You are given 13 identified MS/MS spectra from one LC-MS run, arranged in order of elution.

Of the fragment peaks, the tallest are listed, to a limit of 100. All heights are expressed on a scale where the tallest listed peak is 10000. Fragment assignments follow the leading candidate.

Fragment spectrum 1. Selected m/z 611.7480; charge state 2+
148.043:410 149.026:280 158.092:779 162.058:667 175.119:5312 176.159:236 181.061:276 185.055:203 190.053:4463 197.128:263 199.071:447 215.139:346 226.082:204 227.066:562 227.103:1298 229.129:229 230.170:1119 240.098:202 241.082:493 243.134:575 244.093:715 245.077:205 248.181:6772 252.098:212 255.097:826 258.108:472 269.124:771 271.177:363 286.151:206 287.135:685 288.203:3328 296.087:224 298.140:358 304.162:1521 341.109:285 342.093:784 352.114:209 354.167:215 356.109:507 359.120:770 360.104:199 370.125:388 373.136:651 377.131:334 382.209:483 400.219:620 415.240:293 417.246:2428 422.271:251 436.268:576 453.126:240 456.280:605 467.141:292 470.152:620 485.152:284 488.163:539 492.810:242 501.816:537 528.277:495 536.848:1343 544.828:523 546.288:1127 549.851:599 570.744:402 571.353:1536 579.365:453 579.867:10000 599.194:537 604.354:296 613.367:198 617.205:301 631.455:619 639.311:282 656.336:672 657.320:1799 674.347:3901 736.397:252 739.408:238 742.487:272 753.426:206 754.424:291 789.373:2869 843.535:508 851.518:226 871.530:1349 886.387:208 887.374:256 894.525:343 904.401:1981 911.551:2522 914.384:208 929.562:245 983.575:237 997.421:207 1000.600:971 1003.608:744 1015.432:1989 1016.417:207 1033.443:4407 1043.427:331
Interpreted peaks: y(1)-NH3 at 158.092; a(1) at 162.058; y(1) at 175.119; b(1) at 190.053; b(2)-CH4SO at 255.097; y(2)-H2O at 286.151; y(2)-NH3 at 287.135; y(2) at 304.162; int. EDD-H2O at 342.093; int. DDQ at 359.120; int. EDD at 360.104; b(3)-CH4SO at 370.125; int. DQE at 373.136; y(3)-NH3 at 400.219; y(3) at 417.246; b(4)-CH4SO at 485.152; int. EDDQ at 488.163; y(4)-H2O at 528.277; y(4) at 546.288; y(5)-H2O at 656.336; y(5)-NH3 at 657.320; y(5) at 674.347; y(6) at 789.373; y(7)-H2O at 886.387; y(7)-NH3 at 887.374; y(7) at 904.401; y(8)-H2O at 1015.432; y(8)-NH3 at 1016.417; y(8) at 1033.443
Proposed sequence: [+42.0106]-M[+15.9949]EDDQELER - 0.99
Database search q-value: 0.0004

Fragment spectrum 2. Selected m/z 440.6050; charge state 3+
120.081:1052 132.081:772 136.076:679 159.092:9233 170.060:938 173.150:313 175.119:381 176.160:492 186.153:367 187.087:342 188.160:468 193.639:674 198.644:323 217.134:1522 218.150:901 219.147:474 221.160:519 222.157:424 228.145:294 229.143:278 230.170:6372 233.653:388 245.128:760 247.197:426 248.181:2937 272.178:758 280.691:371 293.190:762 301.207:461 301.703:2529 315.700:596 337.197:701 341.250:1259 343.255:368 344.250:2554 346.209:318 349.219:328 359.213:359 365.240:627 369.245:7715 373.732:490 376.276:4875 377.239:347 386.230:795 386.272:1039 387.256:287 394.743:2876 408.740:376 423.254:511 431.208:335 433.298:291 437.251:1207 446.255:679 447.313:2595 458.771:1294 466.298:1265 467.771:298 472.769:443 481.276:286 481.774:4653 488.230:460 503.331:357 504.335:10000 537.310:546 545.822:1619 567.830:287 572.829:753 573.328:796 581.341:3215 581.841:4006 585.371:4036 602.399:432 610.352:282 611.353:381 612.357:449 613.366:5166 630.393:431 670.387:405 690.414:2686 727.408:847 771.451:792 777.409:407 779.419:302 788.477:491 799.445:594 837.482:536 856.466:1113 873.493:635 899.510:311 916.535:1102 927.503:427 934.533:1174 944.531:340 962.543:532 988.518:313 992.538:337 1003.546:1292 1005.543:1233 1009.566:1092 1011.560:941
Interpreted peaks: immonium F at 120.081; immonium W at 159.092; b(1)(2+) at 193.639; whole tag at 230.170; b(2)-NH3(2+) at 233.653; b(3)(2+) at 315.700; y(4)-NH3(2+) at 337.197; y(1) at 376.276; b(1) at 386.272; b(4)(2+) at 408.740; int. PFW at 431.208; b(5)(2+) at 437.251; y(2) at 447.313; b(2)-NH3 at 466.298; y(6)(2+) at 467.771; b(6)(2+) at 472.769; int. PFWG at 488.230; y(3) at 504.335; a(3) at 602.399; b(3)-NH3 at 613.366; b(3) at 630.393; y(4) at 690.414; b(4)-NH3 at 799.445; y(5) at 837.482; b(5)-NH3 at 856.466; b(5) at 873.493; a(6) at 916.535; b(6)-NH3 at 927.503; y(6) at 934.533; b(6) at 944.531
Proposed sequence: [+229.1629]-RPFWGAK[+229.1629] - 0.99
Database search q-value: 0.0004

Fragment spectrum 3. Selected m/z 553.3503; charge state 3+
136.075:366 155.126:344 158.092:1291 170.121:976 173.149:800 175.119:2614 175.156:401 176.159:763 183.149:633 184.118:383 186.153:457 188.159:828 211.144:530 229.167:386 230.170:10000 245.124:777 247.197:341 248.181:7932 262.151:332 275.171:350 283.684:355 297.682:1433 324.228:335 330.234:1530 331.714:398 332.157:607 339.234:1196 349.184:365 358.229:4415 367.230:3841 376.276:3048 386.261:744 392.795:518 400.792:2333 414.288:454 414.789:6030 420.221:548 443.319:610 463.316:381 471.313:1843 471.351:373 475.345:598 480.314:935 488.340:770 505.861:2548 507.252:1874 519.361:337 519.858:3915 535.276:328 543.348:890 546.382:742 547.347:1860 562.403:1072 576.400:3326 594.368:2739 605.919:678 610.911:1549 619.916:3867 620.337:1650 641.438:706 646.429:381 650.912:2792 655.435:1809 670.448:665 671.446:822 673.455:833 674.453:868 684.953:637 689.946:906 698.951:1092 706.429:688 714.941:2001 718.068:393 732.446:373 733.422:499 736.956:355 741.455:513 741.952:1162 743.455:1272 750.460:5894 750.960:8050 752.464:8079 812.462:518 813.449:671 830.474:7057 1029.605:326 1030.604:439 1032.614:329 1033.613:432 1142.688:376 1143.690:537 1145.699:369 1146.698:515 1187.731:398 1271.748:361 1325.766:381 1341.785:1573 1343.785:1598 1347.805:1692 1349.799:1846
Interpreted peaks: y(1)-NH3 at 158.092; y(1) at 175.119; whole tag at 230.170; y(2)-NH3 at 245.124; y(2) at 262.151; int. PLL at 324.228; a(1) at 330.234; y(3)-NH3 at 332.157; y(3) at 349.184; b(1) at 358.229; b(3)(2+) at 414.789; y(4) at 420.221; a(2) at 443.319; b(4)(2+) at 463.316; b(2) at 471.313; y(5) at 507.252; b(5)(2+) at 519.858; precursor-H2O(3+) at 547.347; b(6)(2+) at 576.400; y(9)(2+) at 594.368; b(7)-H2O(2+) at 610.911; b(7)(2+) at 619.916; y(6) at 620.337; b(8)-H2O(2+) at 646.429; y(10)(2+) at 650.912; b(8)(2+) at 655.435; b(9)-H2O(2+) at 689.946; b(9)(2+) at 698.951; y(7) at 733.422; y(8)-H2O at 812.462; y(8)-NH3 at 813.449; y(8) at 830.474; y(9) at 1187.731
Proposed sequence: [+229.1629]-QIK[+229.1629]PLLSASSR - 0.99
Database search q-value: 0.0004

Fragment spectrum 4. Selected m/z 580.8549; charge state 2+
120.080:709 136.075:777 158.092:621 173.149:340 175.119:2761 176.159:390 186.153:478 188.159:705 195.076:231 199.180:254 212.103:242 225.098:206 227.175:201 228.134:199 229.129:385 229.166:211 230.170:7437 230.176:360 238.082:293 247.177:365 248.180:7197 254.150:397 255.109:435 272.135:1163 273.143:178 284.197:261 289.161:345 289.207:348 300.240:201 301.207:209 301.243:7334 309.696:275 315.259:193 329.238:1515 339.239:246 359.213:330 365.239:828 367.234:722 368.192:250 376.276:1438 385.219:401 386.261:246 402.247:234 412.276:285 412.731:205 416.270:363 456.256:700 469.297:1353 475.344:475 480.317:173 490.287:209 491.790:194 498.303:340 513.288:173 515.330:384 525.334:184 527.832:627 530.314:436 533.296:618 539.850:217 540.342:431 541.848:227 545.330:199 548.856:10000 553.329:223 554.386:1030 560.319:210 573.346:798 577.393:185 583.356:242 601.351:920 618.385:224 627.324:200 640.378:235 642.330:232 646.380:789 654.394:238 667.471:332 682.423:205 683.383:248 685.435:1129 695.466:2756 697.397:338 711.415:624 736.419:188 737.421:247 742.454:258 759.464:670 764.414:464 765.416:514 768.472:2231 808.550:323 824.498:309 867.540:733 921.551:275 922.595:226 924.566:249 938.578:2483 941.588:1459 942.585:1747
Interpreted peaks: y(1)-NH3 at 158.092; y(1) at 175.119; whole tag at 230.170; y(2)-NH3 at 272.135; int. GIL at 284.197; y(2) at 289.161; a(1) at 301.243; b(1) at 329.238; y(3)-NH3 at 385.219; y(3) at 402.247; b(2)-CH4SO at 412.276; b(3)-CH4SO at 469.297; y(4)-NH3 at 498.303; y(4) at 515.330; b(3) at 533.296; precursor-CH4SO(2+) at 548.856; a(4) at 618.385; b(4) at 646.380; y(6) at 685.435; b(5)-CH4SO at 695.466; b(5) at 759.464; y(7)-CH4SO at 768.472; b(6)-CH4SO at 808.550; b(7)-CH4SO at 922.595
Proposed sequence: [+229.1629]-VM[+15.9949]GILINR - 0.99
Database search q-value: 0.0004

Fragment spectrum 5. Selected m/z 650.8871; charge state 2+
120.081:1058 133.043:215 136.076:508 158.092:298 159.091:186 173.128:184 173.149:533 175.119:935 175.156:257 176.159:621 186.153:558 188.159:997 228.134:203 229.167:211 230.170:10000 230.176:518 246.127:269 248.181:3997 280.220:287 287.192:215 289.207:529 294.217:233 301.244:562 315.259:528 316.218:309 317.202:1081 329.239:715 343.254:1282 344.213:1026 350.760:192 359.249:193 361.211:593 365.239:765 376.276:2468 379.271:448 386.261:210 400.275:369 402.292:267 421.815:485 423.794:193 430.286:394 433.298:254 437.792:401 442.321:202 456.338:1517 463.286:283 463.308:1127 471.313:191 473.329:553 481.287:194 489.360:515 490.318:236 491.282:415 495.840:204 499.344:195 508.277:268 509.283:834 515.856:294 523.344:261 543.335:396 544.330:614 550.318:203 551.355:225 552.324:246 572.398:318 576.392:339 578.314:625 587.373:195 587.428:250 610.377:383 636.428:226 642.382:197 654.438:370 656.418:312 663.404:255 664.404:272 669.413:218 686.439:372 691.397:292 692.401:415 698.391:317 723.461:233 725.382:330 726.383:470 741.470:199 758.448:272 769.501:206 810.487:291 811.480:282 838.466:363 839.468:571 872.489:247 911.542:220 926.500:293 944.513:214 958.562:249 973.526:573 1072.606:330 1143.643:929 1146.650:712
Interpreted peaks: immonium F at 120.081; whole tag at 230.170; a(1) at 316.218; b(1) at 344.213; y(1)-NH3 at 359.249; y(1) at 376.276; a(2) at 463.286; y(2) at 463.308; b(2) at 491.282; a(3) at 550.318; y(3) at 576.392; b(3) at 578.314; y(4) at 723.461; b(4) at 725.382; y(5) at 810.487; b(5) at 838.466
Proposed sequence: [+229.1629]-NFSFLSK[+229.1629] - 0.98
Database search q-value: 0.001

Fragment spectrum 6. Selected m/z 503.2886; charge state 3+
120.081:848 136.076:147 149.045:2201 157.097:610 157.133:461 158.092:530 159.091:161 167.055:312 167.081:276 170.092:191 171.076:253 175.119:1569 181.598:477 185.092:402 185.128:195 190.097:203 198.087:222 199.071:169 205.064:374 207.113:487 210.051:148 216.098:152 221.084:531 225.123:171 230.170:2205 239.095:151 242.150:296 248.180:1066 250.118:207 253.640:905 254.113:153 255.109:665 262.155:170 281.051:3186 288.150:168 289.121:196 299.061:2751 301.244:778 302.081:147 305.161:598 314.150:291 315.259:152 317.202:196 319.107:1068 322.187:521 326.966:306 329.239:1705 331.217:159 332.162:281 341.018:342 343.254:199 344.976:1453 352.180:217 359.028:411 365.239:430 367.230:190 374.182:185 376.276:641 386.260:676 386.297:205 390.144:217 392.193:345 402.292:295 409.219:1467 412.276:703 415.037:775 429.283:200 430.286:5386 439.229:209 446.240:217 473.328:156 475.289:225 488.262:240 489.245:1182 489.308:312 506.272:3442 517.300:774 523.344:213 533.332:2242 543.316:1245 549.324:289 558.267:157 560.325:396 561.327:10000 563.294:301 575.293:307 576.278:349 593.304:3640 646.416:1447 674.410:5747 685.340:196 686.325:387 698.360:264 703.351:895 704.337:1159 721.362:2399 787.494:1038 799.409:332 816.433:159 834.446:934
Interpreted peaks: immonium F at 120.081; int. SP-CO at 157.097; y(1)-NH3 at 158.092; int. SP-H2O at 167.081; y(1) at 175.119; int. SP at 185.092; int. QS-H2O at 198.087; int. QS at 216.098; whole tag at 230.170; int. LQ at 242.150; y(4)(2+) at 253.640; y(5)-H2O(2+) at 288.150; a(1) at 301.244; y(2)-NH3 at 305.161; int. PSF-H2O at 314.150; y(2) at 322.187; b(1) at 329.239; int. PSF at 332.162; y(6)-H2O(2+) at 352.180; y(3)-NH3 at 392.193; a(2) at 402.292; y(3) at 409.219; b(2)-H2O at 412.276; b(2) at 430.286; y(4)-H2O at 488.262; y(4)-NH3 at 489.245; y(4) at 506.272; a(3) at 533.332; b(3)-H2O at 543.316; b(3) at 561.327; y(5)-H2O at 575.293; y(5)-NH3 at 576.278; y(5) at 593.304; a(4) at 646.416; b(4) at 674.410; y(6)-H2O at 703.351; y(6)-NH3 at 704.337; y(6) at 721.362; b(5) at 787.494; y(7)-H2O at 816.433; y(7) at 834.446
Proposed sequence: [+229.1629]-VTMILQSPSFR - 0.99
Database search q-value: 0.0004

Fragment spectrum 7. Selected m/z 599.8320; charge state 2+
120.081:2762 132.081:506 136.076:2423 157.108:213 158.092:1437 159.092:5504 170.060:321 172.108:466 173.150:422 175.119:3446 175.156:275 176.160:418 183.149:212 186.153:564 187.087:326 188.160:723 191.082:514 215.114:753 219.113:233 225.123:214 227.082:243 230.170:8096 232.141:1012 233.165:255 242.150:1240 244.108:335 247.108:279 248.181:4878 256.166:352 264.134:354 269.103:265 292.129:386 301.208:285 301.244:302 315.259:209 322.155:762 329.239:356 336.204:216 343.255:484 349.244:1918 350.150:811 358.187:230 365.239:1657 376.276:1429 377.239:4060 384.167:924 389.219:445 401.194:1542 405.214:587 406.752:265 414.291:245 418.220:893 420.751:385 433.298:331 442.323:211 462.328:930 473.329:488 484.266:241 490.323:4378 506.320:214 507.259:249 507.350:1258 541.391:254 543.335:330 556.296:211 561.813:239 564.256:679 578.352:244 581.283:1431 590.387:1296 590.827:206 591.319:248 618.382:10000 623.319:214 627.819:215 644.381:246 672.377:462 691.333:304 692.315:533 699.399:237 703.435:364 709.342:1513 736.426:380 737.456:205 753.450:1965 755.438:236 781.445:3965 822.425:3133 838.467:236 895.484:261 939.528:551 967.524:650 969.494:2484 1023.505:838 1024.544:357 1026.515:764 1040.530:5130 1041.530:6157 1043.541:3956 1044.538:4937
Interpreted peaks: immonium F at 120.081; immonium Y at 136.076; y(1)-H2O at 157.108; y(1)-NH3 at 158.092; immonium W at 159.092; y(1) at 175.119; y(2)-NH3 at 215.114; whole tag at 230.170; y(2) at 232.141; int. LQ at 242.150; int. WG at 244.108; int. QY-CO at 264.134; int. QY at 292.129; int. YW-CO at 322.155; a(1) at 349.244; int. YW at 350.150; b(1) at 377.239; y(3)-NH3 at 401.194; int. LQY at 405.214; y(3) at 418.220; a(2) at 462.328; b(2) at 490.323; y(4)-NH3 at 564.256; y(4) at 581.283; a(3) at 590.387; precursor-H2O(2+) at 590.827; precursor-NH3(2+) at 591.319; b(3) at 618.382; y(5)-NH3 at 692.315; y(5) at 709.342; a(4) at 753.450; b(4) at 781.445; y(6) at 822.425; a(5) at 939.528; b(5) at 967.524; b(6) at 1024.544
Proposed sequence: [+229.1629]-FLQYWGR - 0.99
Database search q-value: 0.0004

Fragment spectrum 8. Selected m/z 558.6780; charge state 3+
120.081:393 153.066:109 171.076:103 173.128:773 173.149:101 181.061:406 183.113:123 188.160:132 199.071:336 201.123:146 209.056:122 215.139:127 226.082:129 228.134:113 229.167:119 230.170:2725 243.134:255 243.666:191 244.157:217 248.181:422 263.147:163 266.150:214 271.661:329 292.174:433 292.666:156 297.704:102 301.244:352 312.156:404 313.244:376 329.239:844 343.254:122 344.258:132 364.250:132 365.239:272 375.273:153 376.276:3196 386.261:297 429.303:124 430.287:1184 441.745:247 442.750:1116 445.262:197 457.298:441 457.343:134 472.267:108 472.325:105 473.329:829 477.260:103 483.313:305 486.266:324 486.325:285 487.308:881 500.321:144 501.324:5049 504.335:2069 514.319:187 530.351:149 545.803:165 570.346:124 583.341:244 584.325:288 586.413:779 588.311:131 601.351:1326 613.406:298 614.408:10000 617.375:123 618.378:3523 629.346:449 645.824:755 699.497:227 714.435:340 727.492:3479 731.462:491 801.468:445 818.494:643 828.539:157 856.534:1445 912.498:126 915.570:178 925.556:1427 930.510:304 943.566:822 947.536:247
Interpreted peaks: int. SL-CO at 173.128; int. SL-H2O at 183.113; int. SL at 201.123; int. IE-CO at 215.139; int. LN at 228.134; whole tag at 230.170; int. IE at 243.134; y(2)-NH3(2+) at 244.157; a(1) at 301.244; b(1) at 329.239; y(1) at 376.276; b(2) at 430.287; a(3) at 473.329; b(3)-H2O at 483.313; y(2)-H2O at 486.325; y(2)-NH3 at 487.308; b(3) at 501.324; y(2) at 504.335; a(4) at 586.413; y(3)-NH3 at 601.351; b(4) at 614.408; y(3) at 618.378; a(5) at 699.497; y(4)-NH3 at 714.435; b(5) at 727.492; y(4) at 731.462; y(5)-NH3 at 801.468; y(5) at 818.494; a(6) at 828.539; b(6) at 856.534; a(7) at 915.570; b(7)-H2O at 925.556; y(6)-NH3 at 930.510; b(7) at 943.566; y(6) at 947.536
Proposed sequence: [+229.1629]-VTALIESLNQK[+229.1629] - 0.99
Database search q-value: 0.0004

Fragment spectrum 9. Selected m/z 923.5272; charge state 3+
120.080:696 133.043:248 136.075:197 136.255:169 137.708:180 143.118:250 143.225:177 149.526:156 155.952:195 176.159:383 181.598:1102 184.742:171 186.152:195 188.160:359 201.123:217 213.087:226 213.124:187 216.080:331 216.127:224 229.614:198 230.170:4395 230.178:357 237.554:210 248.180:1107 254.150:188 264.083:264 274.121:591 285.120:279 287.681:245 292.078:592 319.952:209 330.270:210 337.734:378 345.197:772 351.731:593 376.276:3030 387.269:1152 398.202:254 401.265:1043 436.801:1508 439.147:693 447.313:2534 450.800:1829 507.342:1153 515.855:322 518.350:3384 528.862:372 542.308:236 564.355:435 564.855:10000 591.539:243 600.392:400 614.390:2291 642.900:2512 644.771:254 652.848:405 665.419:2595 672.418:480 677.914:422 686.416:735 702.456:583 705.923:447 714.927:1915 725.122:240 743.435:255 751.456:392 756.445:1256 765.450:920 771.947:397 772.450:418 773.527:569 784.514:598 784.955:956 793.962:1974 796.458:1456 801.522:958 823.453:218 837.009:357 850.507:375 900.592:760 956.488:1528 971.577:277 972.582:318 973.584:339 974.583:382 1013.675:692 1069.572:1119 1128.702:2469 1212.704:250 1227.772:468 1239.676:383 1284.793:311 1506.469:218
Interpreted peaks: immonium F at 120.080; immonium C(cam) at 133.043; whole tag at 230.170; int. C[+57.0215]M-CO at 264.083; int. LC[+57.0215] at 274.121; int. C[+57.0215]M at 292.078; b(1) at 345.197; b(2)(2+) at 351.731; y(1) at 376.276; b(3)(2+) at 401.265; int. C[+57.0215]MF at 439.147; y(2) at 447.313; b(4)(2+) at 450.800; b(5)(2+) at 507.342; y(3) at 518.350; b(6)(2+) at 564.855; b(7)(2+) at 614.390; b(8)(2+) at 642.900; y(4) at 665.419; b(9)(2+) at 686.416; b(2) at 702.456; b(10)-H2O(2+) at 705.923; b(10)(2+) at 714.927; b(11)-H2O(2+) at 756.445; b(11)(2+) at 765.450; a(3) at 773.527; b(12)-H2O(2+) at 784.955; b(12)(2+) at 793.962; y(5) at 796.458; b(3) at 801.522; b(13)(2+) at 850.507; b(4) at 900.592; y(6) at 956.488; b(5) at 1013.675; y(7) at 1069.572; b(6) at 1128.702; b(7) at 1227.772; y(9) at 1239.676; b(8) at 1284.793
Proposed sequence: [+229.1629]-DK[+229.1629]VVLDVGSGTGILC[+57.0215]MFAAK[+229.1629] - 0.99
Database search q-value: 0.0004

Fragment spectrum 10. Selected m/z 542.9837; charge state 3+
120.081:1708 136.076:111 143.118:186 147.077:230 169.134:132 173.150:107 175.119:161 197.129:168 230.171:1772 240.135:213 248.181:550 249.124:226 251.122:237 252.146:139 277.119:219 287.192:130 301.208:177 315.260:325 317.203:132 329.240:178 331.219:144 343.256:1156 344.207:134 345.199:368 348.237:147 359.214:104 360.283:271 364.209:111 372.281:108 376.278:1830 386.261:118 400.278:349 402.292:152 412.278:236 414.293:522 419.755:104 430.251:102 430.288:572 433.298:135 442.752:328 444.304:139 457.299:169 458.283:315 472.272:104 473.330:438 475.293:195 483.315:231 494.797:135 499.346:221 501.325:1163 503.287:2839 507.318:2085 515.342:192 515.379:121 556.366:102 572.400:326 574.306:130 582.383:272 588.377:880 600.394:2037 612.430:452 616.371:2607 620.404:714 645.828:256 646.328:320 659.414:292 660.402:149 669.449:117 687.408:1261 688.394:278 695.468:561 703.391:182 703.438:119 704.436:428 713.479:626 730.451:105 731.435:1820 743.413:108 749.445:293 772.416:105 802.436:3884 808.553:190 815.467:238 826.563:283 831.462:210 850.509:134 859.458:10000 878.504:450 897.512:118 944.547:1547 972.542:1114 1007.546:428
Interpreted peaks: immonium F at 120.081; whole tag at 230.171; b(1) at 287.192; a(2) at 372.281; y(1) at 376.278; b(2) at 400.278; a(3) at 473.330; b(3)-H2O at 483.315; b(3) at 501.325; y(2) at 507.318; a(4) at 572.400; b(4)-H2O at 582.383; b(4) at 600.394; y(3) at 620.404; a(5) at 703.438; b(5) at 731.435; y(4) at 749.445; a(6) at 850.509; b(6) at 878.504; b(7) at 1007.546
Proposed sequence: [+229.1629]-GLTVMFEIMK[+229.1629] - 0.99
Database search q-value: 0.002

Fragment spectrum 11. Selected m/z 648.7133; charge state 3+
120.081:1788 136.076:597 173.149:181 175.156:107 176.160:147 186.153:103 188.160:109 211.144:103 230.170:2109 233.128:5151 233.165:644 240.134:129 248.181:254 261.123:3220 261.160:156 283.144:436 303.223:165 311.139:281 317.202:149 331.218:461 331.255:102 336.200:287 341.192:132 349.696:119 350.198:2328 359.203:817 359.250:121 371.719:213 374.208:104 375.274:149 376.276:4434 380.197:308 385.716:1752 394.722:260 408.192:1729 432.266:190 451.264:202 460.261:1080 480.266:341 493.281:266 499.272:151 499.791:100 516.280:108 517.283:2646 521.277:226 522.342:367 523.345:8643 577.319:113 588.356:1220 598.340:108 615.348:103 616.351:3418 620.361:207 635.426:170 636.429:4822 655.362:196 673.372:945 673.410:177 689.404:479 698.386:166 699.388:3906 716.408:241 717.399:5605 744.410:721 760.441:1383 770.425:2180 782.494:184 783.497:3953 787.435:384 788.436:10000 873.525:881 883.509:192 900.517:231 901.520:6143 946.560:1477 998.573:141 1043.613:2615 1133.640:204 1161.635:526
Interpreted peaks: immonium F at 120.081; immonium Y at 136.076; int. LP at 211.144; whole tag at 230.170; int. PY-CO at 233.128; int. FL-CO at 233.165; int. PY at 261.123; int. FL at 261.160; int. YF-CO at 283.144; a(1) at 303.223; int. YF at 311.139; b(1) at 331.218; y(1)-NH3 at 359.250; int. LPY at 374.208; y(1) at 376.276; int. PYF at 408.192; a(2) at 432.266; b(2) at 460.261; b(3)-H2O at 499.272; b(3) at 517.283; int. LPYF at 521.277; y(2) at 523.345; a(4) at 588.356; b(4)-H2O at 598.340; b(4) at 616.351; y(3) at 636.429; a(5) at 689.404; b(5)-H2O at 699.388; b(5) at 717.399; a(6) at 760.441; b(6)-H2O at 770.425; y(4) at 783.497; b(6) at 788.436; a(7) at 873.525; b(7)-H2O at 883.509; b(7) at 901.520; y(5) at 946.560; b(8) at 998.573; y(6) at 1043.613; a(9) at 1133.640; b(9) at 1161.635
Proposed sequence: [+229.1629]-TEGVTALPYFLFK[+229.1629] - 0.99
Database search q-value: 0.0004

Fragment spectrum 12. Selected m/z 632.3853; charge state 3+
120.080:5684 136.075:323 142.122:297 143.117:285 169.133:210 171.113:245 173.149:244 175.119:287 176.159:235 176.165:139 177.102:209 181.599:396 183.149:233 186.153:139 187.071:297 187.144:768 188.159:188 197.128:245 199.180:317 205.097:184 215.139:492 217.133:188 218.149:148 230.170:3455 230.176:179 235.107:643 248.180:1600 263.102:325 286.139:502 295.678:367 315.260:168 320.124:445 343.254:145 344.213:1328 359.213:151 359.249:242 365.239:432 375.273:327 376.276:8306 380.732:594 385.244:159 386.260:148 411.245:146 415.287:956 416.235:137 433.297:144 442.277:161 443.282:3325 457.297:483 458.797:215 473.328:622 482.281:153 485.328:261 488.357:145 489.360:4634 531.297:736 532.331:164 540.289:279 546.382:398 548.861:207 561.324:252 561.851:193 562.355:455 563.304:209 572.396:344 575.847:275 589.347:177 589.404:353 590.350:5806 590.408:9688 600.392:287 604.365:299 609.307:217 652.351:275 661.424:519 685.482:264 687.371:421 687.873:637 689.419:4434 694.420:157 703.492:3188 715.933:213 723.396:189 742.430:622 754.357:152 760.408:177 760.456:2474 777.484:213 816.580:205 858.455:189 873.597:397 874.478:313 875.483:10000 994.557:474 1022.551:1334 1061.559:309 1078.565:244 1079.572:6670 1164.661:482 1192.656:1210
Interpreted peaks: immonium F at 120.080; int. VA-CO at 143.117; int. VA at 171.113; int. FG-CO at 177.102; int. AD at 187.071; int. IT-CO at 187.144; int. IT-H2O at 197.128; int. FG at 205.097; int. IT at 215.139; whole tag at 230.170; int. DF-CO at 235.107; int. DF at 263.102; int. VAD at 286.139; int. DFG at 320.124; b(1) at 344.213; y(1)-NH3 at 359.249; y(1) at 376.276; int. GLIT at 385.244; a(2) at 415.287; b(2) at 443.282; y(2) at 489.360; a(3) at 562.355; y(3)-H2O at 572.396; b(3) at 590.350; y(3) at 590.408; a(4) at 661.424; y(4)-H2O at 685.482; b(4) at 689.419; y(4) at 703.492; b(5) at 760.456; y(5) at 816.580; b(6)-NH3 at 858.455; y(6) at 873.597; b(6) at 875.483; a(7) at 994.557; b(7) at 1022.551; b(8)-H2O at 1061.559; b(8) at 1079.572; a(9) at 1164.661; b(9) at 1192.656
Proposed sequence: [+229.1629]-NVFVADFGLITIK[+229.1629] - 0.99
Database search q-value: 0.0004

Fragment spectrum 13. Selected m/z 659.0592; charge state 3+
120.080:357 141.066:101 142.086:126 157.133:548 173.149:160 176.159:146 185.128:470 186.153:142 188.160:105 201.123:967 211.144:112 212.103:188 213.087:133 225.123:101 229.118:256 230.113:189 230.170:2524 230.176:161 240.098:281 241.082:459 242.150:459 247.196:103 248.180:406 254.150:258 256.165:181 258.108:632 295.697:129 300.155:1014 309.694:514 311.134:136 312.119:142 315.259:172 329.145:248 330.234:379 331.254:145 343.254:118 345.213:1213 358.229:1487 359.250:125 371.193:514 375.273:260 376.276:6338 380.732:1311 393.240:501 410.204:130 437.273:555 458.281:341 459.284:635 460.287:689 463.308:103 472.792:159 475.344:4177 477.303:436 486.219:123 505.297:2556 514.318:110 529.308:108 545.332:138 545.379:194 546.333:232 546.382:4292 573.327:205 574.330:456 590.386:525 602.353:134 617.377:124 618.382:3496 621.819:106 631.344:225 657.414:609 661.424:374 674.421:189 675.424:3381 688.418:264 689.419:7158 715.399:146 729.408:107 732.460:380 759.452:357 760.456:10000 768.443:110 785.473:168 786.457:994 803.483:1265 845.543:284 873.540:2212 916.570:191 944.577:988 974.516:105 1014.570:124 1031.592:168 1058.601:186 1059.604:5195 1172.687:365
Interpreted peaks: immonium F at 120.080; int. LA-CO at 157.133; int. LA at 185.128; int. DL-CO at 201.123; int. DL at 229.118; int. QE-CO at 230.113; whole tag at 230.170; int. QE-H2O at 240.098; int. LQ at 242.150; int. LAA at 256.165; int. QE at 258.108; int. LAD at 300.155; int. QEA-H2O at 311.134; int. QEA at 329.145; a(1) at 330.234; b(1) at 358.229; y(1)-NH3 at 359.250; int. LQE at 371.193; y(1) at 376.276; y(5)-H2O(2+) at 393.240; y(2) at 475.344; a(2) at 477.303; int. DLQE at 486.219; b(2) at 505.297; y(3) at 546.382; a(3) at 590.386; b(3) at 618.382; y(4)-H2O at 657.414; a(4) at 661.424; y(4) at 675.424; b(4) at 689.419; a(5) at 732.460; b(5) at 760.456; y(5)-H2O at 785.473; y(5)-NH3 at 786.457; y(5) at 803.483; a(6) at 845.543; b(6) at 873.540; y(6) at 916.570; b(7) at 944.577; y(7)-NH3 at 1014.570; y(7) at 1031.592; b(8) at 1059.604; b(9) at 1172.687
Proposed sequence: [+229.1629]-QFLAALADLQEAVK[+229.1629] - 0.99
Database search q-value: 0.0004

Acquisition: The analysed material came from Rattus norvegicus. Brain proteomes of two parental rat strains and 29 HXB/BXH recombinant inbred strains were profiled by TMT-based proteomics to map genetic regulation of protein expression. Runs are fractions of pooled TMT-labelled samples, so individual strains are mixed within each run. Sample details: material: whole brain. Digested with trypsin. Note that the data were acquired on Orbitrap Fusion with HCD fragmentation.